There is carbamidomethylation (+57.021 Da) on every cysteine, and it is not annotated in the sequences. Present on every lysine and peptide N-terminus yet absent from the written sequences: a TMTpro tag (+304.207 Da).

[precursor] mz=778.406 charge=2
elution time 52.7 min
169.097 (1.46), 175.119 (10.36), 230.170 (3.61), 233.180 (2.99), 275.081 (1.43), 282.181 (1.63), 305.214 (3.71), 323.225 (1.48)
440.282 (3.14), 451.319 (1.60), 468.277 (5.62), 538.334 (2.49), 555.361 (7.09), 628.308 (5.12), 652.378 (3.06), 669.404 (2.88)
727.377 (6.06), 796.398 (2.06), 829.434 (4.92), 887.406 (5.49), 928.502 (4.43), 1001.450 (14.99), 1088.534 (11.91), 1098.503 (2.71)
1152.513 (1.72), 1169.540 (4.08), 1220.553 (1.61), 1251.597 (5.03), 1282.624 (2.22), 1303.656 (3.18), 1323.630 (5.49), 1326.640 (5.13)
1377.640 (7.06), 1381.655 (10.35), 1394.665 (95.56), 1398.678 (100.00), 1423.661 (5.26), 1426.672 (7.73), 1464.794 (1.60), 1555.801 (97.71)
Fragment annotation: y_1+ (175.119), y_5+ (555.361), y_6+ (669.404), y_7+ (829.434), y_8+ (928.502), y_9+ (1088.534), b_1+ (468.277), b_2+ (628.308), b_3+ (727.377), b_4+ (887.406), b_5+ (1001.450), b_6+ (1098.503), b_7+ (1169.540), b_8+ (1282.624), y_5-NH3+ (538.334), y_6-NH3+ (652.378), b_7-NH3+ (1152.513), a_1+ (440.282), parent+ (1555.801), int(PAL) (282.181), cleaved tag (305.214)
Peptide call: YCVCNPALVR (confident, 99%)
Theoretical neutral mass: 1554.7971 Da
Bonds covered: 9 of 9
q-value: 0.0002
Measured neutral mass: 1554.797 Da
Order taken from the database: none

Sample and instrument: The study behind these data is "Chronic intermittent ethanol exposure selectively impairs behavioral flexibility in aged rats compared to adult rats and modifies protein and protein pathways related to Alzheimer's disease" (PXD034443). Sample organism: Rattus norvegicus. Protease: trypsin. Run on Q Exactive HF.